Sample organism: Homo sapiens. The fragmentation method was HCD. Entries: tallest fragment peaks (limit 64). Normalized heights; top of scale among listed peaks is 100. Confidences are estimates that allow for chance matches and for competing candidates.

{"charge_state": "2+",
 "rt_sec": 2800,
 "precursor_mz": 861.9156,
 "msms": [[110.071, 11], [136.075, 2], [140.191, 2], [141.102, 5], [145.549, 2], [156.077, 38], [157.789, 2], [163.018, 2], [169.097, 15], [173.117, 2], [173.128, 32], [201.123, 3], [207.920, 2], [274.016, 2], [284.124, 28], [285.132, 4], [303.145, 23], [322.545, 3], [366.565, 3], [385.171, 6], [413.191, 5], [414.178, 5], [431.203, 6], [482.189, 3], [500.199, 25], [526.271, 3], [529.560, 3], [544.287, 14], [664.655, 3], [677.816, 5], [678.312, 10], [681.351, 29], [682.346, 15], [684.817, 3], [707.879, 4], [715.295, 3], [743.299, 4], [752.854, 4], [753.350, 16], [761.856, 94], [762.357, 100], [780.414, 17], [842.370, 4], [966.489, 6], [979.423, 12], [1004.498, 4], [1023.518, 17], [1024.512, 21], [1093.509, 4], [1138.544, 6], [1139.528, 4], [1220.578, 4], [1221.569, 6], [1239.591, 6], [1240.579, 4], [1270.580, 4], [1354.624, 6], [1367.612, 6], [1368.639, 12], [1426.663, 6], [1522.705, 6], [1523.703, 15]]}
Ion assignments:
y13++ 13C	762.357
y13++	761.856
y1	156.077
a2	173.128
y5	681.351
int PAD	284.124
int PADTD	500.199
y2	303.145
y6	780.414
y8	1023.518
y13-NH3++	753.350
int PA	169.097
y4	544.287
H immonium	110.071
y13	1522.705
y10-H2O	1221.569
y9	1138.544
int PADT	385.171
y10	1239.591
y7	966.489
y3	431.203
y11	1354.624
y3-NH3	414.178
y11++	677.816
int PA-CO	141.102
y3-H2O	413.191
y2-H2O	285.132
y13-H2O++	752.854
b2	201.123
Candidate sequences:
- SLPADTDGWVHLQFH - 99%
Mods: none
Monoisotopic mass: 1721.8162 Da
Precursor error: +0.3 ppm
Share of listed intensity explained: 76%
Backbone bonds with an ion: 12 of 14
Protein match: Developmental pluripotency-associated protein 4 (DPPA4, Q7L190)
Protein's organism: Homo sapiens
Stretches of unproven order: S1-L2, P3-A4